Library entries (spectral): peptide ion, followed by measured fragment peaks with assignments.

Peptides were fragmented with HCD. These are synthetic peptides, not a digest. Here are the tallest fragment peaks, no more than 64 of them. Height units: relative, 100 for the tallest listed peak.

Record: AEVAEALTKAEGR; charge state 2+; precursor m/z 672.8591
129.102 7
136.076 2
143.118 5 int(VA-CO)
155.081 6
157.134 2
171.113 9 int(VA)
173.092 32 a2
175.119 8 y1
201.087 100 b2
201.122 4 int(EV-CO)
227.102 2
229.118 2 int(EV)
230.150 6 int(TK)
232.140 24 y2
255.134 2
272.124 17 int(AEA)
272.160 6 a3
282.145 4 b3-H2O
300.155 43 b3
314.171 2 int(EAL)
326.174 3
328.150 3
331.186 3 y6^2
343.200 3 a4
361.183 6 y3
371.192 15 b4
385.207 2 int(AEAL)
387.727 3 y7^2
397.211 2
401.163 4
411.187 2
423.246 8 y8^2
429.201 2 int(EVAE)
432.220 20 y4
442.228 2
455.213 2
472.205 2
478.761 5 y9-H2O^2
482.224 3 b5-H2O
487.767 6 y9^2
500.229 5
514.281 2 y10-H2O^2
523.286 13 y10^2
526.254 3
543.282 4
560.315 21 y5
571.271 4 b6
572.820 9 y11^2
614.349 2
643.353 2 y6-H2O
644.338 3 y6-NH3
661.362 47 y6
756.437 2 y7-H2O
757.425 3 y7-NH3
774.447 37 y7
827.478 2 y8-H2O
828.461 4 y8-NH3
845.484 47 y8
956.517 5 y9-H2O
974.526 37 y9
1027.552 2 y10-H2O
1028.542 3 y10-NH3
1045.564 48 y10
1144.632 13 y11
Confidence in the match: 99%

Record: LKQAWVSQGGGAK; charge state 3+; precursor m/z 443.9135
110.071 7
120.081 6
129.066 7 int(GA)
129.102 100 y1-H2O
130.065 36
130.086 19 y1-NH3
147.113 34 y1
159.092 56 W immonium
170.060 6
171.076 6
172.072 11 int(GGG)
172.107 5 int(QA-CO)
173.128 8
175.119 9
181.061 6
182.092 7
187.087 15
188.104 7 int(SQ-CO)
198.087 7 int(SQ-H2O)
200.103 12 int(QA)
215.114 11
216.098 15 int(SQ)
218.150 15 y2
240.134 7
242.185 11 b2
243.109 10 int(QGG)
255.108 9
258.123 8 int(AW)
258.161 6
275.171 20 y3
283.103 12
300.187 10
311.170 5
314.185 8 b5^2
327.209 9
328.199 5 int(KQA)
332.193 26 y4
341.209 5
343.174 5
352.125 8
356.194 13
369.153 11
370.245 8 b3
386.181 22 int(QAW)
389.214 95 y5
410.240 5
423.160 5
441.284 9 b4
497.250 6
499.259 11
500.246 41 y6-NH3
511.304 5
514.277 23 int(KQAW)
517.273 15 y6
524.260 6
542.271 11
551.255 9
569.265 6
586.289 7 y7-H2O
587.278 7 y7-NH3
599.368 7 a5
604.304 90 y7
627.361 18 b5
703.372 14 y8
Confidence in the match: 99%